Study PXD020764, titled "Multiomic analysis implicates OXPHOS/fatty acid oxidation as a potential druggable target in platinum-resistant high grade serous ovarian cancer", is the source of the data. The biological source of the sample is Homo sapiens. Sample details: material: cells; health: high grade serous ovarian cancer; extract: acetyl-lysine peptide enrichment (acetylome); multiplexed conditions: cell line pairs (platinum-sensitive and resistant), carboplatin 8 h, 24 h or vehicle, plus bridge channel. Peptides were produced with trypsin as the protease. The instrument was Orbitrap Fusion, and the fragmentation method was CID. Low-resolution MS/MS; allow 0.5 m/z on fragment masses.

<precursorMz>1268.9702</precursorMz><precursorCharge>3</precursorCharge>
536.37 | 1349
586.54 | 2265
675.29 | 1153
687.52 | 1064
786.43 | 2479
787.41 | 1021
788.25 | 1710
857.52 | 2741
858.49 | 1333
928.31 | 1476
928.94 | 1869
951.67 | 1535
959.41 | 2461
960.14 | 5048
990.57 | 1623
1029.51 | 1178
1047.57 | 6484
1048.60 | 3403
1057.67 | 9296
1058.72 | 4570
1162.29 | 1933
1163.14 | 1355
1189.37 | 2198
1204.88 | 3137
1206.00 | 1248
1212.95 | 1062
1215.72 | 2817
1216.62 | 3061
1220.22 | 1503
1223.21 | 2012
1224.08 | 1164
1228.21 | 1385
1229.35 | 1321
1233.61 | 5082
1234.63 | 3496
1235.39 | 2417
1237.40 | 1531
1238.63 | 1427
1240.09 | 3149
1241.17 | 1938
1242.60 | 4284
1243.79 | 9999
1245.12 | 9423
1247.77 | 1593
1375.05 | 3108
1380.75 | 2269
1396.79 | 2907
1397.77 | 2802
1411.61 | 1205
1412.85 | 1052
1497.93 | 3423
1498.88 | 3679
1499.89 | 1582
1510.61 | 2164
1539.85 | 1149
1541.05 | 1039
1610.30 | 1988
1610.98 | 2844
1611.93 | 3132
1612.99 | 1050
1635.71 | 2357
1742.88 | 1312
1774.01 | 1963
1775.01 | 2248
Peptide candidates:
  [+229.1629]-QIDTVAAEWPAQTNYLYLTYWGTTHDLTFR isolated at M+1 (confidence 85%)
PTMs: a TMT 6/10/11-plex tag on the N-terminus
Bond coverage: 16 of 29
Source protein: Multifunctional protein CAD (CAD, P27708)
Measured neutral mass: 3803.889 Da (M+1 peak)
Fragment assignments: y4+ = 536.37 | b3+ = 586.54 | b4+ = 687.52 | b5+ = 786.43 | b5+ isotope = 787.41 | y6+ = 788.25 | b6+ = 857.52 | b6+ isotope = 858.49 | y8+ = 990.57 | y9-H2O+ or a8+ = 1029.51 | y9+ = 1047.57 | y9+ isotope = 1048.60 | b8+ = 1057.67 | b8+ isotope = 1058.72 | b19++ = 1204.88 | y10-H2O+ or a9+ = 1215.72 | y10+ = 1233.61 | y10+ isotope = 1234.63 | b9+ = 1243.79 | y11+ = 1396.79 | y11+ isotope = 1397.77 | y12+ = 1497.93 | y12+ isotope = 1498.88 | b12+ = 1539.85 | y13+ = 1610.98 | y13+ isotope = 1611.93 | y14+ = 1774.01 | y14+ isotope = 1775.01